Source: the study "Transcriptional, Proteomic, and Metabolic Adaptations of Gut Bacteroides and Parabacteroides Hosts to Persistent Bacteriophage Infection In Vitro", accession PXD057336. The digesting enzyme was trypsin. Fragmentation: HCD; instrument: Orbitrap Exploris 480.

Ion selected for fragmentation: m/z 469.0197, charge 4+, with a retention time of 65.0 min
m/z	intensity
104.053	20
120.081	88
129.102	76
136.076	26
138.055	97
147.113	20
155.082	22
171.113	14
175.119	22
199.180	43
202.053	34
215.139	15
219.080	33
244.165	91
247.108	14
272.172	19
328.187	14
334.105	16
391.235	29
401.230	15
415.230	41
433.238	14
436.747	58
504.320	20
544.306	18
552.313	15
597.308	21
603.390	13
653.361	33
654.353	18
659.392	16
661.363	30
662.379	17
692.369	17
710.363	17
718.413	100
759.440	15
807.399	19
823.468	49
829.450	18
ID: LIVKLESFNPAGSVKDR
Confidence: likely
Other possibilities: LIVKIESFNPAGSVKDR (unlikely)
Observed mass: 1872.050 Da
Ion assignments for the leading candidate: y_1 (175.119) | y_6 (661.363) | y_8 (829.450) | y_8 2+ (415.230) | y_13 2+ (710.363) | a_2 (199.180) | Imm-F (120.081)
Another precursor seems to contribute: AM[+15.9949]DVLFPK, charge 2, m/z 468.75; its peaks: y_1 (147.113) | b_2 (219.080) | y_2 (244.165) | b_3 (334.105) | y_3 (391.235) | y_4 (504.320) | y_5 (603.390) | y_6 (718.413)